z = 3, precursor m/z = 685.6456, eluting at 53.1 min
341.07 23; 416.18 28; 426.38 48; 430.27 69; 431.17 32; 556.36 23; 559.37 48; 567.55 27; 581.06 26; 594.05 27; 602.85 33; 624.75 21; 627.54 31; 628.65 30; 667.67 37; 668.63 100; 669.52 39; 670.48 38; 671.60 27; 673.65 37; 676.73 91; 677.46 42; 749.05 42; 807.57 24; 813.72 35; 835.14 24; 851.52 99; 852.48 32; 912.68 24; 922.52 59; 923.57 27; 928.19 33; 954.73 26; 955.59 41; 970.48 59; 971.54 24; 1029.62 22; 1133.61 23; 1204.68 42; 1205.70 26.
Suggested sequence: AESVYEQYYAYEEPVSK [0.99]
PTMs: none
Theoretical neutral mass: 2053.9157 Da
Mass error: -0.3 ppm
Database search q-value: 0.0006
Observed mass: 2053.915 Da
What each peak is:
* 426.38 = y7^2
* 430.27 = y4
* 559.37 = y5
* 567.55 = b9^2
* 594.05 = b10-H2O^2
* 602.85 = b10^2
* 624.75 = y10^2
* 749.05 = b12^2
* 813.72 = b13^2
* 835.14 = y13^2
* 851.52 = y7
* 852.48 = y7 iso1
* 922.52 = y8
* 923.57 = y8 iso1
* 928.19 = y15^2
* 970.48 = b8
* 971.54 = b8 iso1
* 1133.61 = b9
* 1204.68 = b10
* 1205.70 = b10 iso1

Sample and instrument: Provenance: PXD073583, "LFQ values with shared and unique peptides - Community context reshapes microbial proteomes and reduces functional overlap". The protease used was trypsin. Fragmentation was done with CID. The fragment scans are low resolution (about ±0.5 m/z).